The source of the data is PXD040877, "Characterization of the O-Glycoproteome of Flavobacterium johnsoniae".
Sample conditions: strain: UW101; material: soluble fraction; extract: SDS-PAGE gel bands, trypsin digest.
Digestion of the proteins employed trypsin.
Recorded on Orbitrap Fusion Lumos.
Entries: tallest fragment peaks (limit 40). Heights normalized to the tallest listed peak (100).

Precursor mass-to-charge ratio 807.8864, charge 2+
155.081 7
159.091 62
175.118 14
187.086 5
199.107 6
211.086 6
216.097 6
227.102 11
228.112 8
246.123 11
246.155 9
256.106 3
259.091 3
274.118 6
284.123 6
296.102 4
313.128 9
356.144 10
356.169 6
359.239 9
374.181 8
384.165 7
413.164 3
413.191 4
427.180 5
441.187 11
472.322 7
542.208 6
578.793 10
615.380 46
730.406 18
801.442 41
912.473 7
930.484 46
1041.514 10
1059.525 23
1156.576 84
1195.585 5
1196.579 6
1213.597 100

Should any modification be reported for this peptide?
Reportable modification: yes; methylation on E11.

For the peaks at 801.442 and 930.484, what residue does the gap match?
Here the gap is 129.042, a match for glutamate (E) with its residue mass of 129.043.

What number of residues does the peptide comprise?
A total of 15 residues.

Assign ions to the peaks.
y(1) (175.118); y(2) (246.155); y(3) (359.239); y(4) (472.322); y(5) (615.380); y(6) (730.406); y(7) (801.442); y(8) (930.484); y(9) (1059.525); y(10) (1156.576); y(10)++ (578.793); y(11) (1213.597); b(3) (216.097); y(8)-H2O (912.473); y(9)-H2O (1041.514); y(11)-H2O (1195.585); y(11)-NH3 (1196.579); b(4)-H2O (384.165); b(5)-H2O (441.187); int(GP) (155.081); int(PE-CO) (199.107); int(PE) (227.102); int(SW-CO) (246.123); int(SW-H2O) (256.106); int(EE) (259.091); int(SW) (274.118); int(GPE) (284.123); int(PEE) (356.144); int(GPEE) (413.164); int(PEEA) (427.180); int(PEEAD) (542.208); imm. W (159.091)

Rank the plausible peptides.
AGSWGPEEADE[+14.0157]LLAR, probability 0.90

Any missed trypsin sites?
No missed cleavages.